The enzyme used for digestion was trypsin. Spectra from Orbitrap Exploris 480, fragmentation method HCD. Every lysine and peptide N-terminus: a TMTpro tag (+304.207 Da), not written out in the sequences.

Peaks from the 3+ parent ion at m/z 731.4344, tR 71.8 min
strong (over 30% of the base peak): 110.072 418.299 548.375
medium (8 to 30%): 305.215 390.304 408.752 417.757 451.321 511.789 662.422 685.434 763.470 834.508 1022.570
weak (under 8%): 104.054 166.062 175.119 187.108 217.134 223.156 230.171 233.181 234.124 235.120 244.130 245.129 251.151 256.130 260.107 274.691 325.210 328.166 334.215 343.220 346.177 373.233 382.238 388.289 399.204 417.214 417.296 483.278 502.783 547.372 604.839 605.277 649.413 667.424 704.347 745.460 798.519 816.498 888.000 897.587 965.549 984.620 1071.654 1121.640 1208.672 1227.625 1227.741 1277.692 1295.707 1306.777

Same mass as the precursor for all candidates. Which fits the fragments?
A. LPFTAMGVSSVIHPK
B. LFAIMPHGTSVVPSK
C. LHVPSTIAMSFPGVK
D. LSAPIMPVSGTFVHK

It is A, LPFTAMGVSSVIHPK.

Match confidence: secure
Fragment matches:
m/z 104.054: immonium M
m/z 110.072: immonium H
m/z 187.108: internal-VS
m/z 217.134: internal-PF-CO
m/z 223.156: internal-IH-CO
m/z 235.120: internal-HP
m/z 244.130: internal-GVS
m/z 245.129: internal-PF
m/z 251.151: internal-IH
m/z 260.107: internal-AMG
m/z 274.691: y2++
m/z 305.215: tag ion
m/z 328.166: internal-PFT-H2O
m/z 343.220: y3++
m/z 346.177: internal-PFT
m/z 390.304: a1+
m/z 417.214: internal-PFTA
m/z 418.299: b1+
m/z 451.321: y1+
m/z 548.375: y2+
m/z 605.277: internal-PFTAMG
m/z 662.422: b3+
m/z 667.424: y3-H2O+
m/z 685.434: y3+
m/z 745.460: b4-H2O+
m/z 763.470: b4+
m/z 798.519: y4+
m/z 816.498: b5-H2O+
m/z 834.508: b5+
m/z 888.000: y14++
m/z 897.587: y5+
m/z 965.549: b6+
m/z 984.620: y6+
m/z 1022.570: b7+
m/z 1071.654: y7+
m/z 1121.640: b8+
m/z 1208.672: b9+
m/z 1227.741: y9+
m/z 1277.692: b10-H2O+
m/z 1295.707: b10+